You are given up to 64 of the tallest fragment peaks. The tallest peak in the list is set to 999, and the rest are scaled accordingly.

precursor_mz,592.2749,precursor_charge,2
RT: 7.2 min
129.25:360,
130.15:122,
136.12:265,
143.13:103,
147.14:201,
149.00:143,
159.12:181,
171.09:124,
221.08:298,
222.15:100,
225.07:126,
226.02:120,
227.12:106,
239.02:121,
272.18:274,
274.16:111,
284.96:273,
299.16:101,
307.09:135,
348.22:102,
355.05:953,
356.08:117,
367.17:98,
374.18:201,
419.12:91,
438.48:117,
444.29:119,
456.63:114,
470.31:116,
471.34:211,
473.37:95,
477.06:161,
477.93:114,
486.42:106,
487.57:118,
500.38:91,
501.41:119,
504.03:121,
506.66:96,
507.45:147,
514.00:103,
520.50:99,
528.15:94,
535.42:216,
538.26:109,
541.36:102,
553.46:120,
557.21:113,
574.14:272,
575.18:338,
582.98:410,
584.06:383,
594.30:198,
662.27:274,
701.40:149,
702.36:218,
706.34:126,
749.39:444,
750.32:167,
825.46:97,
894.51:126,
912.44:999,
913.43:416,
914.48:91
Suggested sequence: TGIYSSTSCHK [99%]
Mass error: +1.1 ppm
Matched intensity: 35%
Bond coverage: 6 of 10
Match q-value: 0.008
Measured neutral mass: 1182.535 Da
Residues whose order the peaks leave open: T1-G2, T7-H10
Ions assigned: 147.14 [y1] | 575.18 [y5] | 662.27 [y6] | 749.39 [y7] | 912.44 [y8] | 159.12 [b2] | 272.18 [b3] | 129.25 [y1-H2O] | 582.98 [parent-H2O^2+] | 136.12 [imm Y] | 750.32 [y7 M+1] | 913.43 [y8 M+1]

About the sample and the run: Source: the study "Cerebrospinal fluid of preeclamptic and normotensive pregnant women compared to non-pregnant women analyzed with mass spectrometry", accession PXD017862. Derived from Homo sapiens. Experimental condition: material: cerebrospinal fluid. enzyme=trypsin. These are HCD spectra acquired on Orbitrap Fusion Lumos. Fragment m/z values are accurate only to about 0.5.